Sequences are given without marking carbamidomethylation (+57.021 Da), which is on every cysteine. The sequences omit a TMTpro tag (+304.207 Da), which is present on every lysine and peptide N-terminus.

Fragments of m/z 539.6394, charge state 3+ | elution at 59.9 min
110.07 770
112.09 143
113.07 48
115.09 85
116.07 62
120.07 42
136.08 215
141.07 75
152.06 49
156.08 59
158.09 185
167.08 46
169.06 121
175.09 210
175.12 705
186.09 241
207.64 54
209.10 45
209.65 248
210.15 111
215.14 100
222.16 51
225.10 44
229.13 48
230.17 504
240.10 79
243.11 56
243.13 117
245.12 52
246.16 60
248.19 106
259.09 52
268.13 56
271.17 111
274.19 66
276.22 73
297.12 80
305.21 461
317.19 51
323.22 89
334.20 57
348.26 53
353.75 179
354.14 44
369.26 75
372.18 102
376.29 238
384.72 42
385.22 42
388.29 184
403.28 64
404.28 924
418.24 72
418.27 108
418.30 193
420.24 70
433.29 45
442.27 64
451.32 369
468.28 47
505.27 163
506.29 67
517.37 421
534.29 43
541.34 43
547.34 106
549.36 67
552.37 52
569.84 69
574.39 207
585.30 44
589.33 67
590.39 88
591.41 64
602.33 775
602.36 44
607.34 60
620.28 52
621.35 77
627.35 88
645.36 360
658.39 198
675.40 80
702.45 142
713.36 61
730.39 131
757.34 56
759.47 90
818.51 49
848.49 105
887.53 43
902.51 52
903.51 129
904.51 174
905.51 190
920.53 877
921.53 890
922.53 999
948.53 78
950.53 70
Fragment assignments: 175.12 = y1+ +R | 246.16 = y2+ +A | 317.19 = y3+ +A | 418.24 = y4+ +T | 505.27 = y5+ +S | 602.33 = y6+ +P | 730.39 = y7+ +Q | 404.28 = b1+ +V | 517.37 = b2+ +I | 574.39 = b3+ +G | 702.45 = b4+ +Q | 759.47 = b5+ +G | 887.53 = b6+ +Q | 158.09 = y1-NH3+ | 229.13 = y2-NH3+ | 585.30 = y6-NH3+ | 713.36 = y7-NH3+ | 376.29 = a1+ | 243.11 = internal GQG | 112.09 = immonium R-NH3 | 305.21 = tag ion
Proposed peptide: VIGQGQQPSTAAR [0.99]
Modifications: only the fixed ones; Elemental formula: C62[13C]7H118N20[15N]2O22; Theoretical neutral mass: 1615.8967 Da; Explained intensity: 31%; Cleavages seen: 12 of 12; Source protein: Cytochrome P450 2J2 (CYP2J2, P51589)

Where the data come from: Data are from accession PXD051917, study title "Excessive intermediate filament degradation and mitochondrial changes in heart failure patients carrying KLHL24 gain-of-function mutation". The sample was sourced from Homo sapiens. The digest was prepared with trypsin. Measured on Orbitrap Exploris 480 (HCD).